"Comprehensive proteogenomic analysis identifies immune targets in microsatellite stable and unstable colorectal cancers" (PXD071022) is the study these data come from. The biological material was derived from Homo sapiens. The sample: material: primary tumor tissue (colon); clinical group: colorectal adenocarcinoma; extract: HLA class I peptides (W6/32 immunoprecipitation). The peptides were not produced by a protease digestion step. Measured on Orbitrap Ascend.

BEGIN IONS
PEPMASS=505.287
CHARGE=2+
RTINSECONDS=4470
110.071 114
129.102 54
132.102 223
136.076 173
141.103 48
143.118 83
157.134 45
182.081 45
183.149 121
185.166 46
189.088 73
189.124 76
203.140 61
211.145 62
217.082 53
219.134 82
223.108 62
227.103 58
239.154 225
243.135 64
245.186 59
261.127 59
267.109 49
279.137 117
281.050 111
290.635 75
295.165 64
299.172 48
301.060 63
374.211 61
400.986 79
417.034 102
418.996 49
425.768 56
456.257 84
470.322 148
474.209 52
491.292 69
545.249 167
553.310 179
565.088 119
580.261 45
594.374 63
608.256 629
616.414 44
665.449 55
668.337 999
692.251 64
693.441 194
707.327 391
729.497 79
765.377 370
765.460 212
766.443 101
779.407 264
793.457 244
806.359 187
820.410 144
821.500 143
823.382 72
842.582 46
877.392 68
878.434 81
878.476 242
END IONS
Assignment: RELGPDPLL
Certainty: 99%
Mods: none
Theoretical neutral mass: 1008.5604 Da
Matched intensity: 21%
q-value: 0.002
Source protein: Interleukin-4 receptor subunit alpha (IL4R, P24394)
Species: Homo sapiens
Residues whose order the peaks leave open: R1-G4
Annotated peaks: 132.10 = y1, 245.19 = y2, 456.26 = b4, 553.31 = b5, 668.34 = b6, 878.48 = b8